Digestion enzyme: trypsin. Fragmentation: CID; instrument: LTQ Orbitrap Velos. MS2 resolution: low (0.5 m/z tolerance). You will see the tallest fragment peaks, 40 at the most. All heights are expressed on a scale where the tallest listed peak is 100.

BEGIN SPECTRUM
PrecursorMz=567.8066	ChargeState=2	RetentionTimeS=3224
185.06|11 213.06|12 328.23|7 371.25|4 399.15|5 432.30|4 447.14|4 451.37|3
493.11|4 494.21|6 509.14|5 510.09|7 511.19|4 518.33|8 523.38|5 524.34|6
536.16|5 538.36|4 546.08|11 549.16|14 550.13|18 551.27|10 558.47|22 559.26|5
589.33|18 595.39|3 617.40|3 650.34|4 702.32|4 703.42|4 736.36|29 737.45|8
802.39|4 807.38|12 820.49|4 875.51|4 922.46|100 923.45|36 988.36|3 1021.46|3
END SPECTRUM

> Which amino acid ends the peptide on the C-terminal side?
Lysine (K)

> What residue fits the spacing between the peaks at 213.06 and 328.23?
The step is 115.17; aspartate (D) has residue mass 115.03 and matches it.

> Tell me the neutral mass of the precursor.
1133.599 Da = 2 × (m/z − 1.00728).

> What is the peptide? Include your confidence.
LVDAFAEELK
Confidence: firm, 99%

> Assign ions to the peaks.
  518.33 y4
  589.33 y5
  736.36 y6
  807.38 y7
  922.46 y8
  1021.46 y9
  213.06 b2
  328.23 b3
  399.15 b4
  617.40 b6
  875.51 b8
  988.36 b9
  185.06 a2
  737.45 y6 isotope
  923.45 y8 isotope

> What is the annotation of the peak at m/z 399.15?
m/z 399.15 is identified as b4, representing the first 4 residues (LVDA), charge 1+.